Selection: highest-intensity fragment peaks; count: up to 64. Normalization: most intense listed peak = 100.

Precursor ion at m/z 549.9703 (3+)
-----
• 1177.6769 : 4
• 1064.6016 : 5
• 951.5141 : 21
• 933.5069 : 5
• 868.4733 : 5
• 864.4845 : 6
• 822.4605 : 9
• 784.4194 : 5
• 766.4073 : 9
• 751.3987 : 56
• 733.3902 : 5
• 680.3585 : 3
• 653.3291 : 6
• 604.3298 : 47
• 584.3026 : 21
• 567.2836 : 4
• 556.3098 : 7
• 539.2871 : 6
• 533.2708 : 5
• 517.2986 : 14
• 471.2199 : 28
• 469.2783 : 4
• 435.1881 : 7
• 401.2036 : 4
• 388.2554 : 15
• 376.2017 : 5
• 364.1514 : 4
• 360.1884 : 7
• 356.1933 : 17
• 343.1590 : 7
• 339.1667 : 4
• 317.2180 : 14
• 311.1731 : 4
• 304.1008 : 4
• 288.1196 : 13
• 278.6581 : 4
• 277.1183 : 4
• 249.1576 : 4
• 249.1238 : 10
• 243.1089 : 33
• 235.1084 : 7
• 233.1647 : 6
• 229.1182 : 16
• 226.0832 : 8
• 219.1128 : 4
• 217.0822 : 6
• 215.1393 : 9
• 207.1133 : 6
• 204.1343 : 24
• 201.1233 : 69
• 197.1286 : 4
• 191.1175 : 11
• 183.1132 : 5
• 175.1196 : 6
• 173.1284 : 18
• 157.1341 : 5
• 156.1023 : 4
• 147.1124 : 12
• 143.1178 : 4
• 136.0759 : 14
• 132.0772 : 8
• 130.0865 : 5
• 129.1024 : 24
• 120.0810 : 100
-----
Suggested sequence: DINQILSIFSEALGK (prob. 0.99)
PTMs: none
Formula: C74H122N18O24
Calculated monoisotopic mass: 1646.8879 Da
Bond coverage: 13 of 14
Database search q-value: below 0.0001
Neutral mass: 1646.889 Da
Ion assignments: Imm-F 120.0810, y1-H2O 129.1024, y1-NH3 130.0865, y1 147.1124, a2 201.1233, y2 204.1343, int. FS-CO 207.1133, int. SE 217.0822, b2 229.1182, int. FS 235.1084, int. NQ 243.1089, int. SEA 288.1196, y3 317.2180, b3 343.1590, int. INQ 356.1933, int. FSE 364.1514, y7 2+ 376.2017, y4 388.2554, int. SEAL 401.2036, int. FSEA 435.1881, int. INQI 469.2783, b4 471.2199, y5 517.2986, a5 556.3098, b5 584.3026, y6 604.3298, b6-NH3 680.3585, y7-H2O 733.3902, y7 751.3987, b7-H2O 766.4073, b7 784.4194, y8 864.4845, y9-H2O 933.5069, y9 951.5141, y10 1064.6016, y11 1177.6769

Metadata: The analysed material came from Maribacter sp. MAR_2009_72. Recorded for this sample: strain: MAR_2009_72 (DSM 29384); material: cells; medium: HaHa_100V with 0.3 g/L casamino acids; treatment: galactose; dose: 2 g/L; time: harvest at OD600 0.25. Digestion enzyme: trypsin. Instrument used: Q Exactive HF. Fragmentation used: HCD.